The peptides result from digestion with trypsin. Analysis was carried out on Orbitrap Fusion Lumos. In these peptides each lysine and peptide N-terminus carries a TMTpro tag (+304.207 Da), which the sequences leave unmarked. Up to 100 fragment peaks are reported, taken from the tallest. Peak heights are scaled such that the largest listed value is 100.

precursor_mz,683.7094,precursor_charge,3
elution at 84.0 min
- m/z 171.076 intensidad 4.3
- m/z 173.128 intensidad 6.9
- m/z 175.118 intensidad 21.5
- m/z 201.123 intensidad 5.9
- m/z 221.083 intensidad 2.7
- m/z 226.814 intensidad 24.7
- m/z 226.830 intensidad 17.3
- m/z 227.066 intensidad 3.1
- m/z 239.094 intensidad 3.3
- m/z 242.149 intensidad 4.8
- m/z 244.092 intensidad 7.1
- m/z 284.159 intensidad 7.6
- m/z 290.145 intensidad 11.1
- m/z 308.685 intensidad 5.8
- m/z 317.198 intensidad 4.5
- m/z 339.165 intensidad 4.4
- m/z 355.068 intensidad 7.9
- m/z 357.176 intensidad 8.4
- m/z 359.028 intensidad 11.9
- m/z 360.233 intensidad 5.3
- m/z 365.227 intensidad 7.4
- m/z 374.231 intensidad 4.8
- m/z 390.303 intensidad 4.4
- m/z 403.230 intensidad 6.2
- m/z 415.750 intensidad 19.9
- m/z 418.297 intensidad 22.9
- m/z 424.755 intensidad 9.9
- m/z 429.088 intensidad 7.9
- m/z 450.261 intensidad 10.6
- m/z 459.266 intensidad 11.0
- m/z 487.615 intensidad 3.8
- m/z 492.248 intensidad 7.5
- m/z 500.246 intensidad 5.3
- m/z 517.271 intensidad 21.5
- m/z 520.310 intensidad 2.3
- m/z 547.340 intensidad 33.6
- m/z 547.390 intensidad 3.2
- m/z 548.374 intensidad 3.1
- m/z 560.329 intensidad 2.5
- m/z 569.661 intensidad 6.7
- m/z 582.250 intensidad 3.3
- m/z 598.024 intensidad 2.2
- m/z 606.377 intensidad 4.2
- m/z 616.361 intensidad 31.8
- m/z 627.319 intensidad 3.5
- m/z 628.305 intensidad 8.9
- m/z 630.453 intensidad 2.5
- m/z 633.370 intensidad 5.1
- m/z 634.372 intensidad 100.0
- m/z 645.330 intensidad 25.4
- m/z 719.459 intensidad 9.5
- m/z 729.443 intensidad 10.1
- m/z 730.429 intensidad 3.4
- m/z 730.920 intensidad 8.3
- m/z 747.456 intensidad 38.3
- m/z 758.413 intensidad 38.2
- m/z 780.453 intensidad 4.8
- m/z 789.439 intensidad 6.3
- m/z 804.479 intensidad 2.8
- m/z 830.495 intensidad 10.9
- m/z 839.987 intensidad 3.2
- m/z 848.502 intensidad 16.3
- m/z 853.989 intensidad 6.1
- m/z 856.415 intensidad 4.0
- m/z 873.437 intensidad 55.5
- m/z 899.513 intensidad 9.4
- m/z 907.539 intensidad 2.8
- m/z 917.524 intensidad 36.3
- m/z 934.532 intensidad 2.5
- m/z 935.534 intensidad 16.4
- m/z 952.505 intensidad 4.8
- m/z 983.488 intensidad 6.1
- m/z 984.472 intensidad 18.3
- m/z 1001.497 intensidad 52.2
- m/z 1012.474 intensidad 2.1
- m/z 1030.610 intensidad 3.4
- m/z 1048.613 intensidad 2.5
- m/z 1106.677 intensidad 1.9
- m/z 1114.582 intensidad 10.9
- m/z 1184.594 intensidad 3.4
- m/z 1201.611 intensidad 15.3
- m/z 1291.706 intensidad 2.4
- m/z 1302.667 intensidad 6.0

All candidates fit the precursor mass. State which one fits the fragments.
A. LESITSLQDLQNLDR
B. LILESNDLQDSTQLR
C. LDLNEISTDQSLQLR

Option A, LESITSLQDLQNLDR.

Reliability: high, 99%
Matched peaks: 173.13 [int SI-CO] | 175.12 [y1] | 201.12 [int SI] | 242.15 [int LQ] | 244.09 [int QD] | 290.15 [y2] | 357.18 [int LQD] | 390.30 [a1] | 403.23 [y3] | 418.30 [b1] | 492.25 [y8-H2O²⁺] | 500.25 [y4-NH3] | 517.27 [y4] | 547.34 [b2] | 606.38 [a3] | 616.36 [b3-H2O] | 627.32 [y5-H2O] | 628.31 [y5-NH3] | 634.37 [b3] | 645.33 [y5] | 719.46 [a4] | 729.44 [b4-H2O] | 747.46 [b4] | 758.41 [y6] | 830.50 [b5-H2O] | 848.50 [b5] | 856.42 [y7-NH3] | 873.44 [y7] | 907.54 [a6] | 917.52 [b6-H2O] | 935.53 [b6] | 983.49 [y8-H2O] | 984.47 [y8-NH3] | 1001.50 [y8] | 1030.61 [b7-H2O] | 1048.61 [b7] | 1114.58 [y9] | 1184.59 [y10-NH3] | 1201.61 [y10] | 1291.71 [b9] | 1302.67 [y11]